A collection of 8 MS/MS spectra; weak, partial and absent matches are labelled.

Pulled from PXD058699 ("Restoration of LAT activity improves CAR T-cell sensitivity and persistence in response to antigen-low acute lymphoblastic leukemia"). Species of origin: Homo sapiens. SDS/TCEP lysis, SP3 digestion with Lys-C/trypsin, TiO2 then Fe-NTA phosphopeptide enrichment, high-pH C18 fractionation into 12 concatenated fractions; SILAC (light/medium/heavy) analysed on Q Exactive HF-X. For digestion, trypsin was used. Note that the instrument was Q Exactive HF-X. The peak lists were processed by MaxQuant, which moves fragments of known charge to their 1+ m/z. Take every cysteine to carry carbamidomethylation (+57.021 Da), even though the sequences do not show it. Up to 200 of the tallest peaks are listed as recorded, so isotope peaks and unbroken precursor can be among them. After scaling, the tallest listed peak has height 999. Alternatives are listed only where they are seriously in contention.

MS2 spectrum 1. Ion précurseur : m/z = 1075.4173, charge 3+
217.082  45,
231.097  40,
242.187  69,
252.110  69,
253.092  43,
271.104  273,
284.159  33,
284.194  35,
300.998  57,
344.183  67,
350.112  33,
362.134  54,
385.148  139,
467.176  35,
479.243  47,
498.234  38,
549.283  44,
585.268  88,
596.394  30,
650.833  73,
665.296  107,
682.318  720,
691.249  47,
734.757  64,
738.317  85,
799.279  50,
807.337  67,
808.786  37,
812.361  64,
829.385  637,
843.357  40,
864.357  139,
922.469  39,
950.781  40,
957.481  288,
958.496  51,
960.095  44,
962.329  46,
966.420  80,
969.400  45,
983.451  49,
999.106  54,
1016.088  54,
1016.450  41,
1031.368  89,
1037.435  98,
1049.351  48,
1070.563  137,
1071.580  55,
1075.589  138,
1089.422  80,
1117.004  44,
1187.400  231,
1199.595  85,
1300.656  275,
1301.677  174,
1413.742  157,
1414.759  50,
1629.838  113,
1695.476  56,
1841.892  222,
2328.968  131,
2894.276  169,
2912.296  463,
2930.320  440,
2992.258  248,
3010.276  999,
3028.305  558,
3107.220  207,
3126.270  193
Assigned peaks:
271.104	y2
385.148	y3
498.234	y4
585.268	y5
682.318	y6
829.385	y7
957.481	y8
479.243	y8²⁺
1070.563	y9
1199.595	y10
1300.656	y11
650.833	y11²⁺
1413.742	y12
1841.892	y16
217.082	b2
467.176	b4
962.329	b8
1049.351	b9
253.092	y2-H2O
665.296	y6-NH3
812.361	y7-NH3
362.134	b3-H2O
807.337	b7-H3PO4
864.357	b8-H3PO4
231.097	int TE
242.187	int LK
252.110	int NH
344.183	int EIT
549.283	int PSINH
Top hit: DTYSDRS[Phospho]GSS[Phospho]S[Phospho]PDSEITELKFPSINHD
Estimated probability: 75%
Also possible: DTYSDRS[Phospho]GS[Phospho]SS[Phospho]PDSEITELKFPSINHD (10%)
These differ only in where the modification sits.
Taxon: Homo sapiens

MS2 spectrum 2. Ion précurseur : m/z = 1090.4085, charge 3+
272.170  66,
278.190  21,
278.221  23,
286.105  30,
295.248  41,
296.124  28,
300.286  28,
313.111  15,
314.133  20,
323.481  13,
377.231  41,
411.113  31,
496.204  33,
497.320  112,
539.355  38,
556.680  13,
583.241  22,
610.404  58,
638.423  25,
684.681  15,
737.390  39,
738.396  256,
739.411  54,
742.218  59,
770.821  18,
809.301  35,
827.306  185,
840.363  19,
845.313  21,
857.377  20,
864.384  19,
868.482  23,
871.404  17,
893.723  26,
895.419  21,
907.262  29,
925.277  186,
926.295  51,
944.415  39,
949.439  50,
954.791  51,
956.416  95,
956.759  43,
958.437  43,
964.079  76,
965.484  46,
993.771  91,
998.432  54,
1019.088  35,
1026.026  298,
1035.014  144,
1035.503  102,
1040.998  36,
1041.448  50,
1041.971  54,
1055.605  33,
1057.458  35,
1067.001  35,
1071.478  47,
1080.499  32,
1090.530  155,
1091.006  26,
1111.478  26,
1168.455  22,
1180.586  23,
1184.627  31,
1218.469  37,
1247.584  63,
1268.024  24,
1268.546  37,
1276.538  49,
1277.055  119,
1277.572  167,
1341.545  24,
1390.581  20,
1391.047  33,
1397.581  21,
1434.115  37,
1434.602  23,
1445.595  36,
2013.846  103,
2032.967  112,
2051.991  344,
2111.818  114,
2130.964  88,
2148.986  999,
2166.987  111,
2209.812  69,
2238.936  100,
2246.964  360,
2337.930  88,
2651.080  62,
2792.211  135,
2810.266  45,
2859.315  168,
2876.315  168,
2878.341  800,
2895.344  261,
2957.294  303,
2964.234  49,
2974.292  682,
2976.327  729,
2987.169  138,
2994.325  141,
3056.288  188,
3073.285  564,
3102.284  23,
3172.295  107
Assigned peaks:
272.170	y2
497.320	y4
610.404	y5
868.482	y7
2246.964	y18
1180.586	y10-H3PO4
2148.986	y18-H3PO4
925.277	b8-H3PO4
Top hit: IS[Phospho]DSES[Phospho]EDPPRHQAS[Phospho]DS[Phospho]ENEELPKPR
Estimated probability: 30%
Also possible: IS[Phospho]DS[Phospho]ESEDPPRHQAS[Phospho]DS[Phospho]ENEELPKPR (25%); ISDS[Phospho]ES[Phospho]EDPPRHQAS[Phospho]DS[Phospho]ENEELPKPR (15%)
These differ only in where the modification sits.

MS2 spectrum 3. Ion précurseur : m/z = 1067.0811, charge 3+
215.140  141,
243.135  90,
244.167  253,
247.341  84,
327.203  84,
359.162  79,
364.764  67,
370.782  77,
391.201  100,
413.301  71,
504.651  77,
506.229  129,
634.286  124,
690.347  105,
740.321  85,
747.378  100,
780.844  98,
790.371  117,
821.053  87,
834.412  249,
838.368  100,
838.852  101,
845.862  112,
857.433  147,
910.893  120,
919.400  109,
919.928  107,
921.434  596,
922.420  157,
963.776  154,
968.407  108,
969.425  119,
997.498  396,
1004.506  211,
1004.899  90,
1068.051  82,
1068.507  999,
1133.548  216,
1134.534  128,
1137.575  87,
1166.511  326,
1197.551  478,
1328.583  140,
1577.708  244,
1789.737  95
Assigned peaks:
244.167	y2
391.201	y3
506.229	y4
634.286	y5
747.378	y6
834.412	y7
921.434	y8
1197.551	y10
1328.583	y11
243.135	b2
1166.511	b10
327.203	y3-CH4SO
857.433	y8-CH4SO
1004.506	y9-CH4SO
1133.548	y10-CH4SO
997.498	b9-H3PO4
215.140	a2
Top hit: LEDS[Phospho]EVRSVAS[Phospho]NQS[Phospho]EMEFSSLQDM[Oxidation]PK
Estimated probability: 55%
Also possible: LEDSEVRS[Phospho]VAS[Phospho]NQS[Phospho]EMEFSSLQDM[Oxidation]PK (30%)
These differ only in where the modification sits.
Taxon: Homo sapiens

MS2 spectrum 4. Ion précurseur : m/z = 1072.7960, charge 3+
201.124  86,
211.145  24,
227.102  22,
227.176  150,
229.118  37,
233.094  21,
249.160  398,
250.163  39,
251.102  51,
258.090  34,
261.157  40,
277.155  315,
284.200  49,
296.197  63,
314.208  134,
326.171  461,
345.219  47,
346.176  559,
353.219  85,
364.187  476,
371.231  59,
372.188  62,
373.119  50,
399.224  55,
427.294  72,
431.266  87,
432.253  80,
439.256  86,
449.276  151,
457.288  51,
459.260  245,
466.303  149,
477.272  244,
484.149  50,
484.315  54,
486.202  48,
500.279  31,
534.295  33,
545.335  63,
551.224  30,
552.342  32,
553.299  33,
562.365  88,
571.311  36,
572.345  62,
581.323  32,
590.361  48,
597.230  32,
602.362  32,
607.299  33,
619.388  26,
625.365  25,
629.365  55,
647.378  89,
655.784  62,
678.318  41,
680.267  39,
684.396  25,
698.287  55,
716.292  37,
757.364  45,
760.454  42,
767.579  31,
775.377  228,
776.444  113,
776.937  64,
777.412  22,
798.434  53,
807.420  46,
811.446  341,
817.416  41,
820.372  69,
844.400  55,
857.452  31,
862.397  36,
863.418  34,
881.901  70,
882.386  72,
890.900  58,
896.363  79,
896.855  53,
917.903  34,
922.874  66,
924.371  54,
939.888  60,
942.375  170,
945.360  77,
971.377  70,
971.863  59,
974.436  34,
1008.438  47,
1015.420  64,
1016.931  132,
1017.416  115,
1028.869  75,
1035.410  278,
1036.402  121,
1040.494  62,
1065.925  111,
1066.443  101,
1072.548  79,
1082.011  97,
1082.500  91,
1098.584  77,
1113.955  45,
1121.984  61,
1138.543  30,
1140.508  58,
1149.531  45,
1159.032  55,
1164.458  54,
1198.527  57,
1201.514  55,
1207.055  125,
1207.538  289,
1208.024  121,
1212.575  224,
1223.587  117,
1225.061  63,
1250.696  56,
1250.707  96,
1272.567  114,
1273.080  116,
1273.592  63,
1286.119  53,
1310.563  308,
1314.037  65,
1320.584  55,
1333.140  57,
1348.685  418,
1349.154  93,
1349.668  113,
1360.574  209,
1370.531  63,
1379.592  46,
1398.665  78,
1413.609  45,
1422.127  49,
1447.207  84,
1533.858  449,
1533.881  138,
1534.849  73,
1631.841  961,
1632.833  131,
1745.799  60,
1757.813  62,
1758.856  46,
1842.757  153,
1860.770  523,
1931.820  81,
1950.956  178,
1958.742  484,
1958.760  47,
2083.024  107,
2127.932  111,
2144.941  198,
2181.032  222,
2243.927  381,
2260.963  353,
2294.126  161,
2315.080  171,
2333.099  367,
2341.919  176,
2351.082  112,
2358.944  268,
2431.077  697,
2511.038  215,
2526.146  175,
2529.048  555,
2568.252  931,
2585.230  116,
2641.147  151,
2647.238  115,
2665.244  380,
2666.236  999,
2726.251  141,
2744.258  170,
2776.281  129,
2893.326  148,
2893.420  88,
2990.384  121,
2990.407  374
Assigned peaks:
261.157	y2
678.318	y5
775.377	y6
942.375	y7
1310.563	y10
655.784	y10²⁺
1028.869	y16²⁺
2341.919	y19
1314.037	y22²⁺
277.155	b2
364.187	b3
477.272	b4
590.361	b5
647.378	b6
760.454	b7
372.188	y3-H2O
500.279	y4-H2O
757.364	y6-H2O
844.400	y7-H3PO4
924.371	y7-H2O
1212.575	y10-H3PO4
1379.592	y11-H3PO4
1958.742	y16-H3PO4
1065.925	y18-H3PO4²⁺
2243.927	y19-H3PO4
2358.944	y20-H3PO4
2529.048	y22-H3PO4
346.176	b3-H2O
459.260	b4-H2O
572.345	b5-H2O
629.365	b6-H2O
249.160	a2
449.276	a4
562.365	a5
284.200	int LLG
296.197	int SLL-H2O
314.208	int SLL
371.231	int SLLG
399.224	int LGID
250.163	a2 isotope
Top hit: LYSLLGIDLTAPSNNS[Phospho]S[Phospho]PRDS[Phospho]PCKENK
Estimated probability: 45%
Also possible: LYSLLGIDLTAPS[Phospho]NNSS[Phospho]PRDS[Phospho]PCKENK (40%)
These differ only in where the modification sits.
Taxon: Homo sapiens

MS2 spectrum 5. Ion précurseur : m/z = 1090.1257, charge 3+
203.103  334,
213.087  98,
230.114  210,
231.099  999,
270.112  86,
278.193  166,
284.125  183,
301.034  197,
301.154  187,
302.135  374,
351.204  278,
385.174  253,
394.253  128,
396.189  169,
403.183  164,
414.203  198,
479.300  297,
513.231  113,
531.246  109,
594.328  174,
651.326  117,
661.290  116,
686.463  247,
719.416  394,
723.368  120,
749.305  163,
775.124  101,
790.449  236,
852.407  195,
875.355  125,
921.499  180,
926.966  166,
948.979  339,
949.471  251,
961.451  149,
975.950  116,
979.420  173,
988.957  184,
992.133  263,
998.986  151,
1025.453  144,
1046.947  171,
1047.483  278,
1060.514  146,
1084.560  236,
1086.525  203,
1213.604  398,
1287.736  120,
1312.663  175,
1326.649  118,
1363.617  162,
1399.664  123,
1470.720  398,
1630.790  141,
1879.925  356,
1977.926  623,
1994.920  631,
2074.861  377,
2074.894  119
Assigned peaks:
351.204	y3
479.300	y4
594.328	y5
723.368	y6
852.407	y7
749.305	y12²⁺
231.099	b2
302.135	b3
403.183	b4
531.246	b5
1046.947	y19-H3PO4²⁺
213.087	b2-H2O
284.125	b3-H2O
385.174	b4-H2O
513.231	b5-H2O
1060.514	b10-H2O
203.103	a2
230.114	int AGT
301.154	int ATQ
414.203	int QGLD
Top hit: TEATQGLDYVPSAGTIS[Phospho]PTS[Phospho]S[Phospho]LEEDKGFK
Estimated probability: 25%
Also possible: TEATQGLDYVPSAGTIS[Phospho]PT[Phospho]SS[Phospho]LEEDKGFK (15%); TEATQGLDYVPSAGTIS[Phospho]PT[Phospho]S[Phospho]SLEEDKGFK (15%)
These differ only in where the modification sits.

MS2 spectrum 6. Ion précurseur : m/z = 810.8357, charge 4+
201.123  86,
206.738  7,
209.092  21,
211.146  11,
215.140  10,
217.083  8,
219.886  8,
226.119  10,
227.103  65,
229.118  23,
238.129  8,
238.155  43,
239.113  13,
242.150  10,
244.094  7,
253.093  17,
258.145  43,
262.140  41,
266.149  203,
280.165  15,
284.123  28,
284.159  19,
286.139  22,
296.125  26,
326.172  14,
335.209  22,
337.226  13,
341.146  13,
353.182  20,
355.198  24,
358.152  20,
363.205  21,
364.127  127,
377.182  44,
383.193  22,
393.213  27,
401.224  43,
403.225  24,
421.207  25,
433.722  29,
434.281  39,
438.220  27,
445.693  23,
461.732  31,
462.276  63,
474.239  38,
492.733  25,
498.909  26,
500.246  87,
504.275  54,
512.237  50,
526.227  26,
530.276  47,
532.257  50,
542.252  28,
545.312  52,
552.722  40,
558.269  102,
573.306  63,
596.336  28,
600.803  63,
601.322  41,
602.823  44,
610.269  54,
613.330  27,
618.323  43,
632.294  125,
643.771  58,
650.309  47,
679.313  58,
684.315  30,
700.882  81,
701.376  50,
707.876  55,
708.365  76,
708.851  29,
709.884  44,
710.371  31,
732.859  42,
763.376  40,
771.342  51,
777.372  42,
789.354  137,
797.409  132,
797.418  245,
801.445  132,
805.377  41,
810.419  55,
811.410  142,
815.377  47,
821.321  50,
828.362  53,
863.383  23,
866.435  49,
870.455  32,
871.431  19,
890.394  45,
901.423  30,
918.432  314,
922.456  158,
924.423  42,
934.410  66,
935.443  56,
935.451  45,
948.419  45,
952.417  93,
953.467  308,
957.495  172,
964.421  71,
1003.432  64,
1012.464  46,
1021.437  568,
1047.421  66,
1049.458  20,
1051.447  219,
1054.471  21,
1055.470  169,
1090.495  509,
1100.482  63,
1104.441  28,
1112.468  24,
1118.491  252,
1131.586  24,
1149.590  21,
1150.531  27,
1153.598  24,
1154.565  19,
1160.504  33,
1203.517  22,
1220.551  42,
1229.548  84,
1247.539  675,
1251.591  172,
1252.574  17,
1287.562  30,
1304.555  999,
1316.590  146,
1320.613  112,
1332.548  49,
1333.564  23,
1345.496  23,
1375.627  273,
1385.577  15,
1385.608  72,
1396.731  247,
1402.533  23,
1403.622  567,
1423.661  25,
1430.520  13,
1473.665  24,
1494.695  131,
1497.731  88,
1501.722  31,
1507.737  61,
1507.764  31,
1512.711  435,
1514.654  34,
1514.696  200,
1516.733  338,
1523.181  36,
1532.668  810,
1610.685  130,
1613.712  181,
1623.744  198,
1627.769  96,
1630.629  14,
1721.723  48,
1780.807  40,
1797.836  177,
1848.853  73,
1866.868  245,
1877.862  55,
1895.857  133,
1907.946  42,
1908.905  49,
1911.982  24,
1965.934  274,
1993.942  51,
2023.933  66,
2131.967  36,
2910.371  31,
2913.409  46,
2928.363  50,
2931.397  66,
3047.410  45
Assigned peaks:
262.140	y2
500.246	y4
613.330	y5
797.418	y7
964.421	y8
1051.447	y9
526.227	y9²⁺
1150.531	y10
1610.685	y14
948.419	y17²⁺
201.123	b2
258.145	b3
421.207	b4
558.269	b5
789.354	b8
952.417	b9
1345.496	b12
1402.533	b13
1630.629	b15
866.435	y8-H3PO4
433.722	y8-H3PO4²⁺
953.467	y9-H3PO4
1149.590	y11-H3PO4
1229.548	y11-H2O
1316.590	y12-H3PO4
1512.711	y14-H3PO4
1721.723	y15-H2O
1797.836	y17-H3PO4
2023.933	y19-H3PO4
1012.464	y19-H3PO4²⁺
684.315	b7-H2O
771.342	b8-H2O
934.410	b9-H2O
1021.437	b10-H3PO4
1118.491	b11-H3PO4
1247.539	b12-H3PO4
1304.555	b13-H3PO4
1403.622	b14-H3PO4
1532.668	b15-H3PO4
393.213	a4
530.276	a5
924.423	a9
209.092	int PE-H2O
215.140	int LT
227.103	int PE
229.118	int VE
239.113	int TH
253.093	int HD
266.149	int PVS-H2O
284.123	int PEG
284.159	int PVS
286.139	int EGV
326.172	int VEP
358.152	int GYH
364.127	int PVS[Phospho]
383.193	int PEGV
512.237	int PEGVE
Top hit: SLGYHGSSYS[Phospho]PEGVEPVS[Phospho]PVSS[Phospho]PSLTHDK
Estimated probability: 95%
Taxon: Homo sapiens

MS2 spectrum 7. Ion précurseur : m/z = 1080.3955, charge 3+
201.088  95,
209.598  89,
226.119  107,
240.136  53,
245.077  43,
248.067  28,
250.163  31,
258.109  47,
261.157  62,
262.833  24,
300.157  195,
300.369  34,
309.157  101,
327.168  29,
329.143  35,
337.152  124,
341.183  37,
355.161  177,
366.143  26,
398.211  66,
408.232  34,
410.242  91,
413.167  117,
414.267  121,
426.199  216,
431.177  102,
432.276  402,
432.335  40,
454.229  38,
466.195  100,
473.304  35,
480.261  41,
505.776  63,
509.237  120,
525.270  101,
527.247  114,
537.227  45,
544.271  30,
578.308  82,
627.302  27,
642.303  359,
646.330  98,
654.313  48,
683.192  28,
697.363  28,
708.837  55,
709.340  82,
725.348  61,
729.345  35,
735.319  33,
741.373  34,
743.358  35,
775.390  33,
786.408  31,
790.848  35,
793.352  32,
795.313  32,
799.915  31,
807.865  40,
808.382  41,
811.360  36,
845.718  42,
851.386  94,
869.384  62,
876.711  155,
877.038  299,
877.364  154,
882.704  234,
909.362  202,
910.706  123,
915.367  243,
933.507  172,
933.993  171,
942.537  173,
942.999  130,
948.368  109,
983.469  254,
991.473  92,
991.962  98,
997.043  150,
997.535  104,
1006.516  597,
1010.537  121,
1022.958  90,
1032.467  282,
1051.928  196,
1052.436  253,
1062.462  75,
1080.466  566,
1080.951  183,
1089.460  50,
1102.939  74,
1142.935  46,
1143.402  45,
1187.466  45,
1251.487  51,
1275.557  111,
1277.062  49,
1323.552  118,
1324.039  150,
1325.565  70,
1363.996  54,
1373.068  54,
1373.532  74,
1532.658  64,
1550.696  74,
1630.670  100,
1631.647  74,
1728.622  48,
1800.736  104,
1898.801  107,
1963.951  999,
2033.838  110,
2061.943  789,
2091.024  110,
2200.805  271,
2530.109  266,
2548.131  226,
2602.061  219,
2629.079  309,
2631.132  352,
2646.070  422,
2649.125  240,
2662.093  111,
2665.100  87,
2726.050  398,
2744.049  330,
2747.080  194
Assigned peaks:
261.157	y2
398.211	y3
642.303	y5
741.373	y6
1006.516	y9
708.837	y13²⁺
1898.801	y17
300.157	b3
454.229	b5
525.270	b6
654.313	b7
725.348	b8
578.308	y5-CH4SO
743.358	y14-H3PO4²⁺
807.865	y15-H3PO4²⁺
808.382	b9-H3PO4
709.340	y13²⁺ isotope
Top hit: VAEPGAEAT[Phospho]S[Phospho]S[Phospho]TGEES[Phospho]GSEHPPAVPM[Oxidation]HNK
Estimated probability: 30%
Also possible: VAEPGAEATS[Phospho]S[Phospho]T[Phospho]GEES[Phospho]GSEHPPAVPM[Oxidation]HNK (15%); VAEPGAEAT[Phospho]S[Phospho]ST[Phospho]GEES[Phospho]GSEHPPAVPM[Oxidation]HNK (15%); VAEPGAEAT[Phospho]SS[Phospho]T[Phospho]GEES[Phospho]GSEHPPAVPM[Oxidation]HNK (15%)
These differ only in where the modification sits.

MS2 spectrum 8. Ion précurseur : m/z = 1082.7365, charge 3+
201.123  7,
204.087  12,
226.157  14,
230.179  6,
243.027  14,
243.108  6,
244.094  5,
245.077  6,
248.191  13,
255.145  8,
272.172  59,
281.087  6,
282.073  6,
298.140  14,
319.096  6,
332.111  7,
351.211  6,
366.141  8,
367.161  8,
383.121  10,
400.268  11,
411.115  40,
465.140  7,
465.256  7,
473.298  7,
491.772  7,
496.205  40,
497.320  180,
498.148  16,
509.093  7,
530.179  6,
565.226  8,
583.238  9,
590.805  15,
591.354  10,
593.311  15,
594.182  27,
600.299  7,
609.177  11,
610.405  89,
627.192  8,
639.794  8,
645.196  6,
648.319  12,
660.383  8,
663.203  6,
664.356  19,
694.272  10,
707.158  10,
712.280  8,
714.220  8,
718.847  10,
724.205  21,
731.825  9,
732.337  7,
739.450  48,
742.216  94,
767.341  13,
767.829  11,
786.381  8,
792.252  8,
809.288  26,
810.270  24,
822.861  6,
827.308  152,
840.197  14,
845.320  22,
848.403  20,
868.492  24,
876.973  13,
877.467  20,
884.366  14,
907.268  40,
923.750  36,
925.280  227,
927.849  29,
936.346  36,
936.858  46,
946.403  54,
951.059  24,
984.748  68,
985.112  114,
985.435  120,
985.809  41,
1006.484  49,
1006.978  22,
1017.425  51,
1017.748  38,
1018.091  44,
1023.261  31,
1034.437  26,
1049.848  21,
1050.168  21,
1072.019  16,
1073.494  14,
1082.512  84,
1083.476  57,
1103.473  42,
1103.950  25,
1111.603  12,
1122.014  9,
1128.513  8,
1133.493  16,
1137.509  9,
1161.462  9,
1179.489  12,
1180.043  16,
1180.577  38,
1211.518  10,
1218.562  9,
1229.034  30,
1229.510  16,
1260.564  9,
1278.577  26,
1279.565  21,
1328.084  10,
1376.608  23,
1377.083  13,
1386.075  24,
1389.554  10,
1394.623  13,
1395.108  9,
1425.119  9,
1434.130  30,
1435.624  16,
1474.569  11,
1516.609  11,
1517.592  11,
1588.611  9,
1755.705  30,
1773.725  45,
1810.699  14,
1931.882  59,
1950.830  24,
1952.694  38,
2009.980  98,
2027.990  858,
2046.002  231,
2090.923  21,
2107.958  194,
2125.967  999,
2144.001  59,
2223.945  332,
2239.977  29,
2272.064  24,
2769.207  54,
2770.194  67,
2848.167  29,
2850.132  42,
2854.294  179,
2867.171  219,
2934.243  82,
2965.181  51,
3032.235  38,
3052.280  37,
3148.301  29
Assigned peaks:
272.172	y2
400.268	y3
497.320	y4
610.405	y5
739.450	y6
868.492	y7
491.772	y8²⁺
1278.577	y10
639.794	y10²⁺
2223.945	y18
281.087	b2
1023.261	b8
255.145	y2-NH3
1260.564	y10-H2O
590.805	y10-H3PO4²⁺
648.319	y11-H3PO4²⁺
767.341	y13-H3PO4²⁺
2125.967	y18-H3PO4
1103.473	y18-H2O²⁺
1229.034	y21-H3PO4²⁺
1474.569	y24-H2O²⁺
298.140	b3-H3PO4
465.140	b4-H3PO4
594.182	b5-H3PO4
925.280	b8-H3PO4
1517.592	b13-H3PO4
332.111	int SED
465.256	int PPRN
664.356	int PPRNQA
Top hit: IS[Phospho]DS[Phospho]ESEDPPRNQAS[Phospho]DS[Phospho]ENEELPKPR
Estimated probability: 80%
Also possible: IS[Phospho]DSES[Phospho]EDPPRNQAS[Phospho]DS[Phospho]ENEELPKPR (10%); ISDS[Phospho]ES[Phospho]EDPPRNQAS[Phospho]DS[Phospho]ENEELPKPR (5%)
These differ only in where the modification sits.
Taxon: Homo sapiens